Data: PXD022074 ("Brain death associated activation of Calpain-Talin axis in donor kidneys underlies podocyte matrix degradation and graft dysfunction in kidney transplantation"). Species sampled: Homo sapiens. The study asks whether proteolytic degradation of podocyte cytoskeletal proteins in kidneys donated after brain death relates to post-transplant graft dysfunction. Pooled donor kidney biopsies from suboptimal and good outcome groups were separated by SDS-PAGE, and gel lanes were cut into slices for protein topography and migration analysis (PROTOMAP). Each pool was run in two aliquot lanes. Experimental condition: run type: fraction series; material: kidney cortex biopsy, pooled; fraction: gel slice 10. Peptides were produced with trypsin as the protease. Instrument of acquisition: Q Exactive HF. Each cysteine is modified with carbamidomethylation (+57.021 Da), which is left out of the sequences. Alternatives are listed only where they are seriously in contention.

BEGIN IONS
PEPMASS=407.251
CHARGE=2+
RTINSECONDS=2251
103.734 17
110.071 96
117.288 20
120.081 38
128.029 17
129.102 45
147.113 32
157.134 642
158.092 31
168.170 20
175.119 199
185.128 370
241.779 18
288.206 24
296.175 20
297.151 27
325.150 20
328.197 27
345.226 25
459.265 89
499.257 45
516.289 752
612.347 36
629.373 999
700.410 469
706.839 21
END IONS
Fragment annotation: a(2) at 157.134, y(1)-NH3 at 158.092, y(1) at 175.119, b(2) at 185.128, y(2) at 288.206, y(3)-NH3 at 328.197, y(3) at 345.226, y(4) at 459.265, y(5)-NH3 at 499.257, y(5) at 516.289, y(6)-NH3 at 612.347, y(6) at 629.373, y(7) at 700.410
Putative peptide: LALGNGLR
Reliability: firm
Could also be: none found
Modified residues: none; Backbone bonds with an ion: 7 of 7; Residues whose order the peaks leave open: none